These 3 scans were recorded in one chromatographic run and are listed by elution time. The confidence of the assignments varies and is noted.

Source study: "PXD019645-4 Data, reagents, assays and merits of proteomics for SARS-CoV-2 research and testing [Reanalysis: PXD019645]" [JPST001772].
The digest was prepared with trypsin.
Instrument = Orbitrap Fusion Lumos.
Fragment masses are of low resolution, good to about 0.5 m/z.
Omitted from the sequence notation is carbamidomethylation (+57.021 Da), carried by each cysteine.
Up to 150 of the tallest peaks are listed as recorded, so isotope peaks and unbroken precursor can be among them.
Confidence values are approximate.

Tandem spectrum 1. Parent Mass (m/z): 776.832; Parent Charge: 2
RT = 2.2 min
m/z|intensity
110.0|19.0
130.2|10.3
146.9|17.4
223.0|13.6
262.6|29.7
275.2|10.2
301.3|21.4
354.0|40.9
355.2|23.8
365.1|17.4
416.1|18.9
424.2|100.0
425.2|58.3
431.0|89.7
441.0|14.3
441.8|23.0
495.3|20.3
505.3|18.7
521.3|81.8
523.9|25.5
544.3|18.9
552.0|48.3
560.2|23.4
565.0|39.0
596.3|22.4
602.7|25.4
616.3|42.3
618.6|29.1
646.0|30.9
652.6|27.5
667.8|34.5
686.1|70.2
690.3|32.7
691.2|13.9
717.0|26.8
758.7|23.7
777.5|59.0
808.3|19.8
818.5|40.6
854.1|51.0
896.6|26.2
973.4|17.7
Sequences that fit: no peptide assigned

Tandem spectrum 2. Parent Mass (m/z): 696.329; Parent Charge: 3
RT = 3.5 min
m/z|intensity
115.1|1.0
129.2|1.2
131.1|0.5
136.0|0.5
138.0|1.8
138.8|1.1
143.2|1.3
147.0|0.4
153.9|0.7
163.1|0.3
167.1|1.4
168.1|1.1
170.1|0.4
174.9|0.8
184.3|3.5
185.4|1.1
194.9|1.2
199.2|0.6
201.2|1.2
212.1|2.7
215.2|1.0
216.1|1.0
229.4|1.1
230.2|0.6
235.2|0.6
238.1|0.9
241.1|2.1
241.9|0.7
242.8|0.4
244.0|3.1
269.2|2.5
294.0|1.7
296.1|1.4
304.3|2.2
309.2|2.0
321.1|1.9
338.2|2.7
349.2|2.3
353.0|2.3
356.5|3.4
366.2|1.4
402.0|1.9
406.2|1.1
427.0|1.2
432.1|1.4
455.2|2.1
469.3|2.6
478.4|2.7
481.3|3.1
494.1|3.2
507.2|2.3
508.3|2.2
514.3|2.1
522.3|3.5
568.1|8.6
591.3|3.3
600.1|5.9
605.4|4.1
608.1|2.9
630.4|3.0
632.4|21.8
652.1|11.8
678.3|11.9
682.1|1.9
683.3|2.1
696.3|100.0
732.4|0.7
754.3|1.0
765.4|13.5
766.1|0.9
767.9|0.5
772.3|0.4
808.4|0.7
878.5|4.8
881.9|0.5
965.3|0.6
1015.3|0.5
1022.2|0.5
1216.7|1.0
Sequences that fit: not identified

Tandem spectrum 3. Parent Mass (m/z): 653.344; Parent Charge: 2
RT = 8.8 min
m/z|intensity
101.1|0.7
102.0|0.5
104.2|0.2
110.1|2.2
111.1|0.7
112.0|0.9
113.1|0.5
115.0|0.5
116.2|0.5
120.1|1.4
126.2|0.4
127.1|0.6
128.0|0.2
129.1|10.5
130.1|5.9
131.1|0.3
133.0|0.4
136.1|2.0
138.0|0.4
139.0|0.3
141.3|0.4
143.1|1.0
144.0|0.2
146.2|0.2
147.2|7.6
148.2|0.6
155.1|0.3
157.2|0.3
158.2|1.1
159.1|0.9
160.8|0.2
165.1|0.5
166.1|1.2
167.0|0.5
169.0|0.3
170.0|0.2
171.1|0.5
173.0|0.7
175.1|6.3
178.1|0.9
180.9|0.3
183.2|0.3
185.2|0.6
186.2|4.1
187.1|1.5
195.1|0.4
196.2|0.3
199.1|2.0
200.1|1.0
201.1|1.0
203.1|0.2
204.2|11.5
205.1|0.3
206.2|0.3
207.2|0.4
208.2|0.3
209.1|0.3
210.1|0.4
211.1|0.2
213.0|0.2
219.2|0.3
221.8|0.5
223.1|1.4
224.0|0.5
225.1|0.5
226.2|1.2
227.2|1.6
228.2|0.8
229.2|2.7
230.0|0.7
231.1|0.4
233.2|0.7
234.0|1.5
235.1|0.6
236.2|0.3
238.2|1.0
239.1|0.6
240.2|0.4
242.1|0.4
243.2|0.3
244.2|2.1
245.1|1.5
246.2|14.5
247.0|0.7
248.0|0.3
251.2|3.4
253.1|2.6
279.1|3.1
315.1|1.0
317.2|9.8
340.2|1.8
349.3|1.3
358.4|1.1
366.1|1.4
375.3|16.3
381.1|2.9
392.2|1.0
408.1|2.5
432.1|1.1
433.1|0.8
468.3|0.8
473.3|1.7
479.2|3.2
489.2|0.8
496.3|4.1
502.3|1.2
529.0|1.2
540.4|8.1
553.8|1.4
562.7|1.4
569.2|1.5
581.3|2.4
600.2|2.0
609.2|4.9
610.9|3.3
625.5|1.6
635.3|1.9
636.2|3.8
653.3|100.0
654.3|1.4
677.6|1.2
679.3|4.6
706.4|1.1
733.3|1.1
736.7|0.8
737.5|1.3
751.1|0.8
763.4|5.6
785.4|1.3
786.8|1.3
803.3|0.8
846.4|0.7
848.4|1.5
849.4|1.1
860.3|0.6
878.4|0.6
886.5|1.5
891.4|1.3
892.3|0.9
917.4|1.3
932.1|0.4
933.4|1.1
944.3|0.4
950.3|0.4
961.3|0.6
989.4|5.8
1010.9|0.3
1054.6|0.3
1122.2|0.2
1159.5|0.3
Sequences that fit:
#1 EDYLNKKGNPK: 70%
Identified fragments: 147.2: y1, 244.2: y2, 358.4: y3, 785.4: y7, 408.1: b3, 635.3: b5, 763.4: b6, 891.4: b7, 129.1: y1-18, 226.2: y2-18, 340.2: y3-18, 136.1: immonium Y, 892.3: b7 isotope